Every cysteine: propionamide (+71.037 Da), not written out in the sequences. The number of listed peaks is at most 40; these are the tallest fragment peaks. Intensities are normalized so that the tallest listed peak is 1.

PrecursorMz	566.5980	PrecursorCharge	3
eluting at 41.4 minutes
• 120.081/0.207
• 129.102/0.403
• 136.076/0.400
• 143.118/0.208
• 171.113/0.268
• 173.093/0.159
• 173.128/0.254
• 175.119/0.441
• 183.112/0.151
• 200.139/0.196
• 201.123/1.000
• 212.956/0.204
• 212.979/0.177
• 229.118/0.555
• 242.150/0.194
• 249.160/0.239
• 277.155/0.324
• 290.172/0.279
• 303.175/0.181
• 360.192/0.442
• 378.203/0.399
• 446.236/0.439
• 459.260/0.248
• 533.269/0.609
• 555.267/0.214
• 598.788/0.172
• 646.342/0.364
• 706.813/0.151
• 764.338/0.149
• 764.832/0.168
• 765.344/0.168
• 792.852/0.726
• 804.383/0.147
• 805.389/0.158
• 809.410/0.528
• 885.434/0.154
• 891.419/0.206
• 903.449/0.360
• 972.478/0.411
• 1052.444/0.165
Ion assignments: {"175.12": "y1 +R", "446.24": "y4 +PSS", "533.27": "y5 +S", "646.34": "y6 +I", "809.41": "y7 +Y", "972.48": "y8 +Y", "555.27": "y9²⁺ +H", "598.79": "y10²⁺ +S", "706.81": "y12²⁺ +SE", "764.34": "y13²⁺ +D", "792.85": "y14²⁺ +G", "171.11": "b2 +LG", "1052.44": "b9", "143.12": "a2", "173.13": "internal IS-CO", "183.11": "internal IS-H2O", "201.12": "internal IS", "249.16": "internal YI-CO", "277.16": "internal YI", "136.08": "imm(Y)"}
Shortlist:
#1 LGDSESHYYISPSSR | 99%
Modified residues: none | Molecular formula: C73H108N20O27 | Calculated monoisotopic mass: 1696.7693 Da | Error: +1.7 ppm | Share of listed intensity explained: 59% | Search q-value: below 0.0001 | Source protein: Guanine nucleotide exchange factor for Rab-3A (RAB3IL1, Q2KJ58) | Residues: 325-339 | Taxon: Bos taurus | Measured neutral mass: 1696.772 Da

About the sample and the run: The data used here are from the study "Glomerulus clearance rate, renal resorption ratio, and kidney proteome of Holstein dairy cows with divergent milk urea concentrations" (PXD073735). Material from Bos taurus was analysed. Sample details: strain: German Holstein; material: kidney cortex and medulla; medium: total mixed ration, 15% crude protein. The digestion used trypsin. The mass spectrometer was Q Exactive HF.